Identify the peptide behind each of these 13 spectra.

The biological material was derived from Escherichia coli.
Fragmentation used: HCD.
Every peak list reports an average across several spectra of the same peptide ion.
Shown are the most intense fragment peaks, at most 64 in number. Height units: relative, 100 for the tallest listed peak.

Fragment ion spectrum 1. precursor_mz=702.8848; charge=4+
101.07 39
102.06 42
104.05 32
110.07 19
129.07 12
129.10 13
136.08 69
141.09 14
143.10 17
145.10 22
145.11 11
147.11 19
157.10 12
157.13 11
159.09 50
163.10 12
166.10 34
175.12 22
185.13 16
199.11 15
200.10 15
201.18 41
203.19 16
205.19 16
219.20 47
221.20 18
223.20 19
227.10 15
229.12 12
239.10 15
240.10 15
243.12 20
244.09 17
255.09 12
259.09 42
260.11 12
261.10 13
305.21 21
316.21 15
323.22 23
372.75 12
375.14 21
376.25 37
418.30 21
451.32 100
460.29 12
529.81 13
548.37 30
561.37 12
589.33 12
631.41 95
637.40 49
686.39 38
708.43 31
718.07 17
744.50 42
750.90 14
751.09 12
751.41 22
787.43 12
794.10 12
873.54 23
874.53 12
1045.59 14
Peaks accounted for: 451.32 y1 +K(+304.21), 637.40 y2 +W, 708.43 y3 +A, 376.25 b1 +(+304.21)-A, 631.41 b4 +LAA, 744.50 b5 +L, 873.54 b6 +E, 244.09 GDA internal, 375.14 MQD internal, 101.07 immonium Q, 102.06 immonium E, 104.05 immonium M, 159.09 immonium W, 305.21 tag ion, 874.53 b6 iso1
Peptide: (+304.21)-ALAALEQGGDAQAIMQDLAWK(+304.21)
Estimated confidence: very likely, 90%
Modifications: an iTRAQ 8-plex tag on the N-terminus and an iTRAQ 8-plex tag on K21
Calculated mass: 2807.5101 Da
Intensity explained: 39%
Species: Escherichia coli
Stretches of unproven order: L2-A4, Q7-L18

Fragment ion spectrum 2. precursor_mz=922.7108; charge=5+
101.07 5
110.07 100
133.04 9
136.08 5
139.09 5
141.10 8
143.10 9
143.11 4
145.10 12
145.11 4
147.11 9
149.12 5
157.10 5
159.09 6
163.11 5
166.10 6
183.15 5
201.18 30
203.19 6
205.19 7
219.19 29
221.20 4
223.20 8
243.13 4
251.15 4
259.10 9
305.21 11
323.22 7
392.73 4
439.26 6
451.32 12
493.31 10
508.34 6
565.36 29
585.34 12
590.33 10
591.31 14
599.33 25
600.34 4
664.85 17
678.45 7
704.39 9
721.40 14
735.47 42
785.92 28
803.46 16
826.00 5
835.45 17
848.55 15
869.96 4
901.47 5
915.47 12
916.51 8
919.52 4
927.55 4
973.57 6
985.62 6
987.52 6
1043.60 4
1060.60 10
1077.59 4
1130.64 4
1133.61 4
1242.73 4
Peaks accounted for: 451.32 y1 +K(+304.21), 508.34 y2 +G, 565.36 y3 +G, 678.45 y4 +I, 735.47 y5 +G, 848.55 y6 +L, 985.62 y7 +H, 493.31 y7 2+, 826.00 y13 2+, 927.55 y21 3+, 591.31 b3 +(+304.21)-GND, 704.39 b4 +L, 803.46 b5 +V, 973.57 b7 +LG, 1060.60 b8 +S, 599.33 b9 2+ +H, 664.85 b10 2+ +M, 721.40 b11 2+ +L, 785.92 b12 2+ +E, 835.45 b13 2+ +V, 915.47 b14 2+ +C(+57.02), 590.33 b9-H2O 2+, 243.13 LE internal, 251.15 HL internal, 259.10 EE internal, 439.26 PILD internal, 101.07 immonium Q, 110.07 immonium H, 133.04 immonium C(cam), 305.21 tag ion
Peptide: (+304.21)-GNDLVLGSHMLEVC(+57.02)PSIAAEEK(+304.21)PILDVQHLGIGGK(+304.21)
Estimated confidence: near certain, 99%
Modifications: an iTRAQ 8-plex tag on the N-terminus, carbamidomethylation on C14, an iTRAQ 8-plex tag on K22 and an iTRAQ 8-plex tag on K35
Calculated mass: 4608.5176 Da
Intensity explained: 65%
Species: Escherichia coli
Stretches of unproven order: G1-D3, L6-G7, P15-K22, P23-Q28

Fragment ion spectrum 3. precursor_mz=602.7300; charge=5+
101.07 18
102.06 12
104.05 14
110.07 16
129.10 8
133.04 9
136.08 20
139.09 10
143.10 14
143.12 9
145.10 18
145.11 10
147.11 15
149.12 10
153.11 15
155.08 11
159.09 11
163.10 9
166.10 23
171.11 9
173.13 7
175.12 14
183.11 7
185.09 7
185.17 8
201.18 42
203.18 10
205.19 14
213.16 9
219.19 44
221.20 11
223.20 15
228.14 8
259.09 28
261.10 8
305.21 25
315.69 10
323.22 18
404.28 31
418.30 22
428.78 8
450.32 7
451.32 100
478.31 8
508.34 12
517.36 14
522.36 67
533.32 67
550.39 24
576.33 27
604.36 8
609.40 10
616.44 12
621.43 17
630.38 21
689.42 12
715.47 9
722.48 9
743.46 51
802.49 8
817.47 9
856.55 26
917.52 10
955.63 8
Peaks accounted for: 451.32 y1 +K(+304.21), 522.36 y2 +A, 621.43 y3 +V, 722.48 y4 +T, 418.30 b1 +(+304.21)-I, 533.32 b2 +D, 630.38 b3 +P, 743.46 b4 +I, 856.55 b5 +I, 715.47 a4, 101.07 immonium Q, 104.05 immonium M, 133.04 immonium C(cam), 305.21 tag ion
Peptide: (+304.21)-IDPIIVAQDGSLSGPGMAC(+57.02)TTVAK(+304.21)
Estimated confidence: very likely, 90%
Modifications: an iTRAQ 8-plex tag on the N-terminus, carbamidomethylation on C19 and an iTRAQ 8-plex tag on K24
Calculated mass: 3008.6136 Da
Intensity explained: 40%
Species: Escherichia coli
Stretches of unproven order: V6-T20

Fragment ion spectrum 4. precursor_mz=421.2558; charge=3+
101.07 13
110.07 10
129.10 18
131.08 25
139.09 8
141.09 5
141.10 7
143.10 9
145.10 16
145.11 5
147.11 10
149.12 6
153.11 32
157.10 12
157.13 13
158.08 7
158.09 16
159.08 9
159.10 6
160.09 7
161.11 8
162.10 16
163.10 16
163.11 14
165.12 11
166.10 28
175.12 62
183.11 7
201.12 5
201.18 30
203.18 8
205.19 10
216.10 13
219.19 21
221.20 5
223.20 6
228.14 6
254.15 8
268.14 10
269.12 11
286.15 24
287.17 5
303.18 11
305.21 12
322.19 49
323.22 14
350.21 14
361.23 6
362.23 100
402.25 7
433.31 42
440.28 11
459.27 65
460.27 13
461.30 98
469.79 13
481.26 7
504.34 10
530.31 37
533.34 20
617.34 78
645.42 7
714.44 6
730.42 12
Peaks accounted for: 175.12 y1 +R, 303.18 y2 +Q, 402.25 y3 +V, 459.27 y4 +G, 530.31 y5 +A, 617.34 y6 +S, 730.42 y7 +L, 362.23 b1 +(+304.21)-G, 461.30 b2 +V, 645.42 b4 +AL, 158.09 y1-NH3, 286.15 y2-NH3, 714.44 b5-H2O, 433.31 a2, 504.34 a3, 129.10 GV-CO internal, 131.08 SA-CO internal, 157.10 GV internal, 159.08 SA internal, 183.11 LS-H2O internal, 201.12 LS internal, 216.10 SAG internal, 228.14 VQ internal, 101.07 immonium Q, 305.21 tag ion, 460.27 y4 iso1
Peptide: (+304.21)-GVALSAGVQR
Estimated confidence: near certain, 99%
Modifications: an iTRAQ 8-plex tag on the N-terminus
Calculated mass: 1260.7457 Da
Intensity explained: 60%
Species: Escherichia coli
Stretches of unproven order: none

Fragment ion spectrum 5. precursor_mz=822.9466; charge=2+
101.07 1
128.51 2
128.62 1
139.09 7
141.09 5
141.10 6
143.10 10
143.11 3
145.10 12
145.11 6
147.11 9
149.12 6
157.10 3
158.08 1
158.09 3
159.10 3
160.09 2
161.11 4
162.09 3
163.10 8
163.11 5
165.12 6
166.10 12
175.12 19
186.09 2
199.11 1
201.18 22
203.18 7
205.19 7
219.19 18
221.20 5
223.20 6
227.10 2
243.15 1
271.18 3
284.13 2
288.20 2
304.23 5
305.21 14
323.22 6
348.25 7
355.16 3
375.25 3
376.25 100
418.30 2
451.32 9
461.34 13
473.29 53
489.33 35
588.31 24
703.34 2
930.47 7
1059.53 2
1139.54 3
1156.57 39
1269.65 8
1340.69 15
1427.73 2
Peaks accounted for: 175.12 y1 +R, 288.20 y2 +L, 473.29 y4 +GQ, 588.31 y5 +N(+0.98), 703.34 y6 +D, 930.47 y9 +GAV, 1156.57 y11 +PE, 1269.65 y12 +I, 376.25 b1 +(+304.21)-A, 489.33 b2 +I, 158.09 y1-NH3, 271.18 y2-NH3, 1139.54 y11-NH3, 348.25 a1, 461.34 a2, 186.09 GQ internal, 199.11 PE-CO internal, 227.10 PE internal, 284.13 PEG internal, 355.16 PEGA internal, 101.07 immonium Q, 305.21 tag ion
Peptide: (+304.21)-AIPEGAVDN(+0.98)GQLR
Estimated confidence: near certain, 99%
Modifications: an iTRAQ 8-plex tag on the N-terminus and deamidation on N9
Calculated mass: 1643.8786 Da
Intensity explained: 60%
Species: Escherichia coli
Stretches of unproven order: P3-E4, G5-V7, G10-Q11

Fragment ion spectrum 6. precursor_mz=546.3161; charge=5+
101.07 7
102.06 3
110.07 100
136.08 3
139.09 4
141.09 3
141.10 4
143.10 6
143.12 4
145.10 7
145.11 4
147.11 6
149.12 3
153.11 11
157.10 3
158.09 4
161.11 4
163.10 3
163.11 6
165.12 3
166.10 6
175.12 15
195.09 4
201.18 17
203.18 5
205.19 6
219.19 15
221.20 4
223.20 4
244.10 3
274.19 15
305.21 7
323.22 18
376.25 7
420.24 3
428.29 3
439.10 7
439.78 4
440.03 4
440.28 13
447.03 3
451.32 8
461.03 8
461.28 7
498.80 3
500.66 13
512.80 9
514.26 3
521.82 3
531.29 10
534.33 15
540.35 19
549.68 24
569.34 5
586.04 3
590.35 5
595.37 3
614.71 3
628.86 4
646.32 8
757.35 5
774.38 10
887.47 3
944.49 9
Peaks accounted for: 175.12 y1 +R, 274.19 y2 +V, 531.29 y4 +QE, 646.32 y5 +D, 774.38 y6 +Q, 887.47 y7 +L, 944.49 y8 +G, 376.25 b1 +(+304.21)-A, 323.22 b3 2+ +LR, 428.29 b5 2+ +PL, 534.33 b7 2+ +PD, 500.66 b8 3+ +K(+304.21), 549.68 b9 3+ +F, 595.37 b10 3+ +H, 158.09 y1-NH3, 514.26 y4-NH3, 757.35 y6-NH3, 195.09 HG internal, 244.10 QD internal, 101.07 immonium Q, 102.06 immonium E, 110.07 immonium H, 305.21 tag ion
Peptide: (+304.21)-ALRPLPDK(+304.21)FHGLQDQEVR
Estimated confidence: near certain, 99%
Modifications: an iTRAQ 8-plex tag on the N-terminus and an iTRAQ 8-plex tag on K8
Calculated mass: 2726.5441 Da
Intensity explained: 54%
Species: Escherichia coli
Stretches of unproven order: L2-R3, P4-L5, P6-D7, Q15-E16

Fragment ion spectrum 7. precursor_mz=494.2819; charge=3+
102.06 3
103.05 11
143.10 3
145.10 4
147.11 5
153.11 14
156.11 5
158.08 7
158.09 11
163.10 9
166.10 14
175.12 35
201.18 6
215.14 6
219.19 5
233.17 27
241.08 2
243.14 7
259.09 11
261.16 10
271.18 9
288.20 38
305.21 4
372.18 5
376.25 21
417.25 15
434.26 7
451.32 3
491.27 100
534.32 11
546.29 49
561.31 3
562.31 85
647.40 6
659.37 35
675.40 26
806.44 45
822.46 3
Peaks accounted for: 175.12 y1 +R, 288.20 y2 +L, 417.25 y3 +E, 546.29 y4 +E, 659.37 y5 +I, 806.44 y6 +F, 376.25 b1 +(+304.21)-A, 491.27 b2 +D, 562.31 b3 +A, 675.40 b4 +I, 158.09 y1-NH3, 271.18 y2-NH3, 534.32 a3, 647.40 a4, 215.14 IE-CO internal, 233.17 IF-CO internal, 241.08 EE-H2O internal, 243.14 IE internal, 259.09 EE internal, 261.16 IF internal, 372.18 IEE internal, 102.06 immonium E, 305.21 tag ion
Peptide: (+304.21)-ADAIFIEELR
Estimated confidence: near certain, 99%
Modifications: an iTRAQ 8-plex tag on the N-terminus
Calculated mass: 1479.8240 Da
Intensity explained: 85%
Species: Escherichia coli
Stretches of unproven order: none

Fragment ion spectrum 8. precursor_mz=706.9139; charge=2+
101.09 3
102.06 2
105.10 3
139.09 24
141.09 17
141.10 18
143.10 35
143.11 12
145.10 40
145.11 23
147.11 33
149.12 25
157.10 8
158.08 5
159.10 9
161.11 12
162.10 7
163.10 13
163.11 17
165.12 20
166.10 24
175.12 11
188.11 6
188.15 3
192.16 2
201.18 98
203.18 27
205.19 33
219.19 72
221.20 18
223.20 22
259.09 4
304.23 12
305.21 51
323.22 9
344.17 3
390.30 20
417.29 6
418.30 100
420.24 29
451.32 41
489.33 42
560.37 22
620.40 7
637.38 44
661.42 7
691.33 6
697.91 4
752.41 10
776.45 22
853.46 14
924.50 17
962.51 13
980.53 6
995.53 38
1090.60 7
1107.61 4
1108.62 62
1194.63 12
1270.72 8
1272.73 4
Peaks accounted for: 451.32 y1 +K(+304.21), 637.38 y3 +GE, 752.41 y4 +D, 853.46 y5 +T, 924.50 y6 +A, 995.53 y7 +A, 418.30 b1 +(+304.21)-I, 489.33 b2 +A, 560.37 b3 +A, 661.42 b4 +T, 776.45 b5 +D, 962.51 b7 +GE, 390.30 a1, 697.91 precursor-H2O 2+, 102.06 immonium E, 305.21 tag ion
Peptide: (+304.21)-IAATDGEK(+304.21)
Estimated confidence: near certain, 99%
Modifications: an iTRAQ 8-plex tag on the N-terminus and an iTRAQ 8-plex tag on K8
Calculated mass: 1411.8132 Da
Intensity explained: 35%
Species: Escherichia coli
Stretches of unproven order: G6-E7

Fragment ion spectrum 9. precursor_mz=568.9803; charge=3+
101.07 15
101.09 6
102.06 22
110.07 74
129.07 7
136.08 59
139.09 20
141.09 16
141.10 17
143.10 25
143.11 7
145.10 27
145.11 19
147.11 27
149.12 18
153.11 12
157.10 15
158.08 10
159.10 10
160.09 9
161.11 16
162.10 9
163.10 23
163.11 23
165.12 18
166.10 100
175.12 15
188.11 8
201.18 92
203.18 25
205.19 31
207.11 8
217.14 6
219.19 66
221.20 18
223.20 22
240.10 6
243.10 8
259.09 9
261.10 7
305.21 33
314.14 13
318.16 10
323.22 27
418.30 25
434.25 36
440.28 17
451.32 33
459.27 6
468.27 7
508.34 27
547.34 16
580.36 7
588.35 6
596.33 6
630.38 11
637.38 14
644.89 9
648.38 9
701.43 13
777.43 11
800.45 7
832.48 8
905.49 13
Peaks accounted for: 451.32 y1 +K(+304.21), 508.34 y2 +G, 637.38 y3 +E, 800.45 y4 +Y, 434.25 b1 +(+304.21)-E, 547.34 b2 +I, 648.38 b3 +T, 777.43 b4 +E, 905.49 b5 +Q, 630.38 b3-H2O, 101.07 immonium Q, 102.06 immonium E, 136.08 immonium Y, 305.21 tag ion
Peptide: (+304.21)-EITEQYEGK(+304.21)
Estimated confidence: near certain, 99%
Modifications: an iTRAQ 8-plex tag on the N-terminus and an iTRAQ 8-plex tag on K9
Calculated mass: 1703.9191 Da
Intensity explained: 24%
Species: Escherichia coli
Stretches of unproven order: none

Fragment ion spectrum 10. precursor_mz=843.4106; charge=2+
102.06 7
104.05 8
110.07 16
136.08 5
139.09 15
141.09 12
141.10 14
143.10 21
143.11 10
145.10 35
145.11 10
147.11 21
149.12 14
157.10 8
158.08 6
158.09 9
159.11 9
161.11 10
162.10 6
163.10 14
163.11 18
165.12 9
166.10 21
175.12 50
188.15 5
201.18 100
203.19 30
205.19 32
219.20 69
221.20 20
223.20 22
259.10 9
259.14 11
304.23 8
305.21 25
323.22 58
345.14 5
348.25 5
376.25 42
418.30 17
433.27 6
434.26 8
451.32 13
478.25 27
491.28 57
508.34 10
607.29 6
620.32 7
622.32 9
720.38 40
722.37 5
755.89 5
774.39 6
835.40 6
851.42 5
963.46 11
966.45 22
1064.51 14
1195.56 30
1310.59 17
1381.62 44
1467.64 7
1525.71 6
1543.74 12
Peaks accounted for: 175.12 y1 +R, 478.25 y4 +AMT, 607.29 y5 +E, 720.38 y6 +I, 835.40 y7 +D, 963.46 y9 +GA, 1064.51 y10 +T, 1195.56 y11 +M, 1310.59 y12 +D, 376.25 b1 +(+304.21)-A, 491.28 b2 +D, 622.32 b3 +M, 851.42 b6 +TGA, 966.45 b7 +D, 158.09 y1-NH3, 259.14 y2-NH3, 348.25 a1, 345.14 TGAD internal, 102.06 immonium E, 104.05 immonium M, 305.21 tag ion
Peptide: (+304.21)-ADMTGADIEAMTR
Estimated confidence: near certain, 99%
Modifications: an iTRAQ 8-plex tag on the N-terminus
Calculated mass: 1684.8067 Da
Intensity explained: 35%
Species: Escherichia coli
Stretches of unproven order: G5-A6, A10-T12

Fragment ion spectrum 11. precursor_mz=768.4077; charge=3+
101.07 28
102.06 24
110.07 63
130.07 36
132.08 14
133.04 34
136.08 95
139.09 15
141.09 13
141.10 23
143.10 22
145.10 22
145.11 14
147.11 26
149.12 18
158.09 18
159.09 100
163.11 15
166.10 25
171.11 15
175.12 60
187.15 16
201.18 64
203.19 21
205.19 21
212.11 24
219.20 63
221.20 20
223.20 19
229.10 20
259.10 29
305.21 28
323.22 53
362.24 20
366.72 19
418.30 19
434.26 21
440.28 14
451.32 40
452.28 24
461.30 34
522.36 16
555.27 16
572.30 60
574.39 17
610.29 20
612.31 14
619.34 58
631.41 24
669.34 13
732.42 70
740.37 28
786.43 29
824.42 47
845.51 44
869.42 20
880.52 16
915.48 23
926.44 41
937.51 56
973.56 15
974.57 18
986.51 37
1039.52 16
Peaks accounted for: 175.12 y1 +R, 572.30 y4 +PNW, 786.43 y6 +TL, 915.48 y7 +E, 986.51 y8 +A, 434.26 b1 +(+304.21)-E, 619.34 b3 +AN, 732.42 b4 +L, 845.51 b5 +L, 973.56 b6 +Q, 158.09 y1-NH3, 555.27 y4-NH3, 101.07 immonium Q, 102.06 immonium E, 159.09 immonium W, 305.21 tag ion
Peptide: (+304.21)-EANLLQTGWAETLPNWR
Estimated confidence: near certain, 99%
Modifications: an iTRAQ 8-plex tag on the N-terminus
Calculated mass: 2302.2013 Da
Intensity explained: 32%
Species: Escherichia coli
Stretches of unproven order: A2-N3, T7-W9, T12-L13, P14-W16

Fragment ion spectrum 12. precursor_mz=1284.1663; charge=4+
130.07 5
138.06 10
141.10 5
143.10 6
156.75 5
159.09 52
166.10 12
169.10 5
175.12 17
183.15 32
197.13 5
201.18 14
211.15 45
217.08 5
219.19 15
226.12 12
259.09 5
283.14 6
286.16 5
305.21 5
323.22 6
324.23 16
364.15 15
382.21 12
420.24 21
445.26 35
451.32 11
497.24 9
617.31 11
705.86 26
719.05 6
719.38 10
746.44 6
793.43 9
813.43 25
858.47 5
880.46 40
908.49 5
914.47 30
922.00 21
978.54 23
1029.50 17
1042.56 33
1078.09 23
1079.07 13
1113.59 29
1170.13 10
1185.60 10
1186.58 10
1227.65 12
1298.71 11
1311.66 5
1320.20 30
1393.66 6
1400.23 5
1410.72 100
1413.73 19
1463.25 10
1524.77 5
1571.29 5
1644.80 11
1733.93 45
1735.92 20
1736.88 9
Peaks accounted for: 175.12 y1 +R, 445.26 y4 +QAA, 617.31 y6 +GD, 813.43 y8 +PV, 914.47 y9 +T, 1029.50 y10 +D, 1185.60 y12 +GV, 1410.72 y14 +PQ, 705.86 y14 2+, 1733.93 y17 +PLL, 420.24 b1 +(+304.21)-D, 746.44 b4 +NVL, 1298.71 b9, 793.43 b12 2+ +ASE, 922.00 b14 2+ +QE, 978.54 b15 2+ +L, 1042.56 b16 2+ +Q, 1078.09 b17 2+ +A, 1113.59 b18 2+ +A, 1170.13 b19 2+ +L, 1227.65 b20 2+ +D, 1320.20 b22 2+ +NA, 1393.66 y14-NH3, 858.47 y17-H2O 2+, 1311.66 b22-NH3 2+, 183.15 LP-CO internal, 197.13 PV internal, 211.15 LP internal, 217.08 SE internal, 226.12 PQ internal, 283.14 PQG internal, 286.16 WV internal, 324.23 LPL internal, 364.15 SEF internal, 382.21 PQGV internal, 497.24 PQGVD internal, 159.09 immonium W, 305.21 tag ion
Peptide: (+304.21)-DNVLLARPDASEQELQAALDNAWVSEFLPLLPQGVDTPVGDQAAR
Estimated confidence: very likely, 90%
Modifications: an iTRAQ 8-plex tag on the N-terminus
Calculated mass: 5132.6362 Da
Intensity explained: 74%
Species: Escherichia coli
Stretches of unproven order: N2-L4, L5-D9, A10-E12, Q13-E14, N21-A22, W23-L28, P29-L31, P32-Q33, G34-V35, P38-V39, G40-D41, Q42-A44

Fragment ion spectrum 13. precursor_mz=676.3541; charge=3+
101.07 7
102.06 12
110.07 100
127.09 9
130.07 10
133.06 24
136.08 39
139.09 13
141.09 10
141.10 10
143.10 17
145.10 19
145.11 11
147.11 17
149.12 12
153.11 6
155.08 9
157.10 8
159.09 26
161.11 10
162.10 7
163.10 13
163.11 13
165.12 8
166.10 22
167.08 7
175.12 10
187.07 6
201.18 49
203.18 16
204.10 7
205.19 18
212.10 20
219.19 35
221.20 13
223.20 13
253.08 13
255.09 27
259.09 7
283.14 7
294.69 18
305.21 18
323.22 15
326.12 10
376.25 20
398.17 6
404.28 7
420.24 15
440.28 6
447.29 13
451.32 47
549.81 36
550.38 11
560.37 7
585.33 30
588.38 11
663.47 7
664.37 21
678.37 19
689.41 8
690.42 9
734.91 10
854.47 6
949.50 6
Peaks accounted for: 133.06 y1 +N, 204.10 y2 +A, 420.24 b1 +(+304.21)-D, 549.81 b4 2+ +K(+304.21)MD, 585.33 b5 2+ +A, 678.37 b6 2+ +W, 734.91 b7 2+ +L, 187.07 y2-NH3, 398.17 y4-NH3, 159.09 immonium W, 305.21 tag ion
Peptide: (+304.21)-DK(+304.21)MDAWLSGPNAN
Estimated confidence: near certain, 99%
Modifications: an iTRAQ 8-plex tag on the N-terminus and an iTRAQ 8-plex tag on K2
Calculated mass: 2026.0403 Da
Intensity explained: 19%
Species: Escherichia coli
Stretches of unproven order: K2-D4, S8-N11